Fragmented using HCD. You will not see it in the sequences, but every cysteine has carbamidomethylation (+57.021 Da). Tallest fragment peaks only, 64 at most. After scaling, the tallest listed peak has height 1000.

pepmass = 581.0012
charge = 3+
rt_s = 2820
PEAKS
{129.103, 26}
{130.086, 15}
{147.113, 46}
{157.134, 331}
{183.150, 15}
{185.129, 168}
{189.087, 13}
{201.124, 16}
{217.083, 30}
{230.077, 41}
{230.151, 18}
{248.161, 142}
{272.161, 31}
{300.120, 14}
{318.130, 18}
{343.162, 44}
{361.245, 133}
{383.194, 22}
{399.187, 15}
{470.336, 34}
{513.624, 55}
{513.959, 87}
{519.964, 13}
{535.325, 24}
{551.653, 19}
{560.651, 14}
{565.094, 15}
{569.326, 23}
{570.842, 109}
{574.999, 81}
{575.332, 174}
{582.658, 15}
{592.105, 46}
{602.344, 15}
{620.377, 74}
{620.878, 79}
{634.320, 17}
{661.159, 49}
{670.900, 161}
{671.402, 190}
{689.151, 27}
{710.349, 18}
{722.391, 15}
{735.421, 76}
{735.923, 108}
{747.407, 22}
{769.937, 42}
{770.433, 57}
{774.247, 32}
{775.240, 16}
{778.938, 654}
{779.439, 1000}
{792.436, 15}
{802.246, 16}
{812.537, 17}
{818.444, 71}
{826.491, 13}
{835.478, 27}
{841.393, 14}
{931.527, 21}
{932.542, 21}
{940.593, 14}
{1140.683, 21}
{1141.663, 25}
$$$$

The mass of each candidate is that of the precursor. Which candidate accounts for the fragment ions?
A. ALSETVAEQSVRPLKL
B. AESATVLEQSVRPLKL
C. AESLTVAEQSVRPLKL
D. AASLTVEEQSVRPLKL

It is A, ALSETVAEQSVRPLKL.

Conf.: high, 99%
Labelled peaks: 470.336 -> y4 | 812.537 -> y7 | 940.593 -> y8 | 535.325 -> y9^2 | 1140.683 -> y10 | 570.842 -> y10^2 | 620.377 -> y11^2 | 670.900 -> y12^2 | 735.421 -> y13^2 | 778.938 -> y14^2 | 835.478 -> y15^2 | 185.129 -> b2 | 272.161 -> b3 | 769.937 -> y14-H2O^2 | 383.194 -> b4-H2O | 157.134 -> a2 | 574.999 -> precursor-H2O^3 | 189.087 -> internal SE-CO | 201.124 -> internal LS | 217.083 -> internal SE | 300.120 -> internal SET-H2O | 318.130 -> internal SET | 620.878 -> y11^2 iso1 | 671.402 -> y12^2 iso1 | 735.923 -> y13^2 iso1 | 770.433 -> y14-H2O^2 iso1 | 779.439 -> y14^2 iso1